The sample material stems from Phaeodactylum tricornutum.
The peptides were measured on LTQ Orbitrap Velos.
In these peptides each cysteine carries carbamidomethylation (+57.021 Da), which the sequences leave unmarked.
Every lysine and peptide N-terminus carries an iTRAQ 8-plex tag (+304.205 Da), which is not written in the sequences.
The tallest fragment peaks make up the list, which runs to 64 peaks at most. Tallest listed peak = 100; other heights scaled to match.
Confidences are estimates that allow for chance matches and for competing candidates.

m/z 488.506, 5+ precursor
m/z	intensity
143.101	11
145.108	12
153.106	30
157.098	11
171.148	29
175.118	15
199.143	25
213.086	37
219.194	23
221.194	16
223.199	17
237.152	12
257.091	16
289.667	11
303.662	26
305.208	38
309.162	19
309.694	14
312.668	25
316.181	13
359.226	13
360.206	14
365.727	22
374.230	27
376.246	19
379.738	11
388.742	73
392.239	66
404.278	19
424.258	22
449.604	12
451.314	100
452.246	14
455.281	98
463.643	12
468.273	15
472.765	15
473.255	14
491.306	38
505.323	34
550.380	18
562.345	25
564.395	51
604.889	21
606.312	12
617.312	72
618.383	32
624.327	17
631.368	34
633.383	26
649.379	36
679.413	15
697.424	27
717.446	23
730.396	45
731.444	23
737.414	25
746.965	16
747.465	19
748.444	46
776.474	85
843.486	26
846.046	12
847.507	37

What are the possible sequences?
SVASVVVVGQKPDIK (99%)

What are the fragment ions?
m/z 451.314: y1
m/z 564.395: y2
m/z 679.413: y3
m/z 776.474: y4
m/z 388.742: y4^2+
m/z 604.889: y5^2+
m/z 697.424: y7^2+
m/z 746.965: y8^2+
m/z 846.046: y10^2+
m/z 392.239: b1
m/z 491.306: b2
m/z 562.345: b3
m/z 649.379: b4
m/z 748.444: b5
m/z 847.507: b6
m/z 379.738: y4-18^2+
m/z 631.368: b4-18
m/z 618.383: int GQK
m/z 717.446: int VGQK
m/z 305.208: tag ion
m/z 747.465: y8^2+ isotope